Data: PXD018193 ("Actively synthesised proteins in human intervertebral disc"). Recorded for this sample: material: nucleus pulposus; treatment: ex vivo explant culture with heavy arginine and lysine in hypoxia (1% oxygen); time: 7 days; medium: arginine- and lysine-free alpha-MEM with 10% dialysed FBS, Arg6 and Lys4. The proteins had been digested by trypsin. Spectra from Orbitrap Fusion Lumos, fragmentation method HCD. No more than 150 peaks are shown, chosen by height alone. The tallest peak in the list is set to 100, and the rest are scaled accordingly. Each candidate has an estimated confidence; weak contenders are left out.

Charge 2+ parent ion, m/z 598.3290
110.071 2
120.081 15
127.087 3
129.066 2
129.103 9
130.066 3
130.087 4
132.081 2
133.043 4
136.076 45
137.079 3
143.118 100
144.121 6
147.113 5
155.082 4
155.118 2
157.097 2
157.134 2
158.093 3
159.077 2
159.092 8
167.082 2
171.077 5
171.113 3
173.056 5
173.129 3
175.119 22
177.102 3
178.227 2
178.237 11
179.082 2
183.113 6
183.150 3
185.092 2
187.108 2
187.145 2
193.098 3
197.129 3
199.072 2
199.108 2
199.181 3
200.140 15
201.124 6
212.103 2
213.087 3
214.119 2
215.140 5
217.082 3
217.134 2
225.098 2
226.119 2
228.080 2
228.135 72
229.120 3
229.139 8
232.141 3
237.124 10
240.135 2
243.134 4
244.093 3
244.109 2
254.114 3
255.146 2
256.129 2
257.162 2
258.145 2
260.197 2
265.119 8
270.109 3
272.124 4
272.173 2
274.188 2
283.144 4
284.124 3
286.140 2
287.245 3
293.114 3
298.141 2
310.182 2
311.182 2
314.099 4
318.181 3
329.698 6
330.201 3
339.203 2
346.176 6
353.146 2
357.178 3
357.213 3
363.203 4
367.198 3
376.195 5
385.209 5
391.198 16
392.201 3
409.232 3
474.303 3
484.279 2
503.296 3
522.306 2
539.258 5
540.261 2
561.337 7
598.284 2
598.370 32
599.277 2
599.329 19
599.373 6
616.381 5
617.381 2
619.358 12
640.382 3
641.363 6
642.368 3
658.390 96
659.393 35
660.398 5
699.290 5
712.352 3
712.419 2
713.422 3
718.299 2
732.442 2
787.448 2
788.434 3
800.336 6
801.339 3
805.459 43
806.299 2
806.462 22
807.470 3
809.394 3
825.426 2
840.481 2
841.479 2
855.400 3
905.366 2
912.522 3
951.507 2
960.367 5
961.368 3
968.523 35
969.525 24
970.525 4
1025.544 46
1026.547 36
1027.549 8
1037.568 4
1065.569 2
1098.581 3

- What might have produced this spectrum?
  {"[Carbamidomethyl]-LGYFPSSIVR": 0.90}

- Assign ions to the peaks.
  immonium F at 120.081, immonium Y at 136.076, immonium Y isotope at 137.079, a1 at 143.118, a1 isotope at 144.121, int(PS-CO) at 157.097, y1-NH3 at 158.093, int(PS-H2O) at 167.082, b1 at 171.113, int(SI-CO) at 173.129, y1 at 175.119, int(SI-H2O) at 183.113, int(PS) at 185.092, a2 at 200.140, int(SI) at 201.124, b2 at 228.135, b2 isotope at 229.139, int(PSS-H2O) at 254.114, y2-NH3 at 257.162, int(PSS) at 272.124, y2 at 274.188, y6++ at 329.698, y6++ isotope at 330.201, a3 at 363.203, int(PSSI) at 385.209, b3 at 391.198, b3 isotope at 392.201, y4 at 474.303, int(PSSIV) at 484.279, y5 at 561.337, y6-H2O at 640.382, y6-NH3 at 641.363, y6-NH3 isotope at 642.368, y6 at 658.390, y6 isotope at 659.393, y6 2nd isotope at 660.398, y7-H2O at 787.448, y7-NH3 at 788.434, y7 at 805.459, y7 isotope at 806.462, y7 2nd isotope at 807.470, y8 at 968.523, y8 isotope at 969.525, y8 2nd isotope at 970.525, y9 at 1025.544, y9 isotope at 1026.547, y9 2nd isotope at 1027.549

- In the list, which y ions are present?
  y1, y2, y4, y5, y6, y7, y8 and y9.

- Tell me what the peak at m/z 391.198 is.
  Ion: b3. m/z: 391.198. Corresponds to the first 3 residues (LGY), charge 1+.

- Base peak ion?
  The peak at m/z 143.118 is the ion a1, which here means the first residue (L), charge 1+, minus CO.

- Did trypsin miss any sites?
  Count: 0.